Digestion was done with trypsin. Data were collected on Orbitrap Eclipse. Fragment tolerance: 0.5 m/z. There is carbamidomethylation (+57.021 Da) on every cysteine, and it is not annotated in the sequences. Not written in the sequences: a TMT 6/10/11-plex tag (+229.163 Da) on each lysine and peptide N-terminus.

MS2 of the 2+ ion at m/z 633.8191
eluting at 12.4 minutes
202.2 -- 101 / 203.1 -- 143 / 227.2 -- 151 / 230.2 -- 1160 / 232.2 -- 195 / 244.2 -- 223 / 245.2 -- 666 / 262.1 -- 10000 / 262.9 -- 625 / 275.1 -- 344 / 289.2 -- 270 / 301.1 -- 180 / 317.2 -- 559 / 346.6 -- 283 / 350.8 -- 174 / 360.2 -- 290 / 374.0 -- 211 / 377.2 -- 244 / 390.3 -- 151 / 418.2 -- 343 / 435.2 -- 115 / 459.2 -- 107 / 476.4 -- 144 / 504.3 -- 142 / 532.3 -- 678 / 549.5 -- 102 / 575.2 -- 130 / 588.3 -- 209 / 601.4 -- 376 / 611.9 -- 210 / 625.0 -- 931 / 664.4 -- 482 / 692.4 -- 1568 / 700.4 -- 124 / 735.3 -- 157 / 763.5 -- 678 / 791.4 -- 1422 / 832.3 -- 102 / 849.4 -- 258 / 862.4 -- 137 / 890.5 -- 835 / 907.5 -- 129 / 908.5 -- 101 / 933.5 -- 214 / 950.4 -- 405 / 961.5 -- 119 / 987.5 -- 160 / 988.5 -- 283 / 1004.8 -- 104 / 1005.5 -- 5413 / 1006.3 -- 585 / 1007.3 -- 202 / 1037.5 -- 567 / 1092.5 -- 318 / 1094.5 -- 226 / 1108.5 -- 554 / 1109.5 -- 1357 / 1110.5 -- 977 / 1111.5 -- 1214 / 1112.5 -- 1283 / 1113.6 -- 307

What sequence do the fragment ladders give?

Precursor record: m/z 633.8191 | charge 2+ | neutral mass 1265.624 Da.

y ions, from the C-terminus, starting at water plus a proton (19.018):
y2 262.1: +243.1 = tentatively D + Q, or E + N, or G + W, or R + S, order unknown
y3 377.2: +115.1 = D
y(n) 849.4: +472.2 = tentatively D + K(+229.16), order unknown
y(n) 950.4: +101.0 = T
MH+ exceeds the last y ion by 316.2, corresponding to S with the terminal +229.16

From a start of one proton (1.007), the b ions read from the N-terminal end:
b1 317.2: +316.2 = S with the terminal +229.16
b2 418.2: +101.0 = T
b3 532.3: +114.1 = N
b4 692.4: +160.1 = C(+57.02)
b5 791.4: +99.0 = V
b6 890.5: +99.1 = V
b7 1005.5: +115.0 = D
b8 1092.5: +87.0 = S
(MH+ - H2O) less the final b ion: 156.1 = R

The sequence assigned to this spectrum is STNCVVDSR, and its computed mass is 1265.624 Da.

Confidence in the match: firm, 99%
Peak identities:
y2-H2O	244.2
y2-NH3	245.2
y2	262.1
a1	289.2
b1	317.2
y3-NH3	360.2
y3	377.2
b2	418.2
b3	532.3
prec-H2O++	625.0
a4	664.4
b4	692.4
b5	791.4
y7	849.4
b6	890.5
y8-NH3	933.5
y8	950.4
b7-NH3	988.5
b7	1005.5
b8	1092.5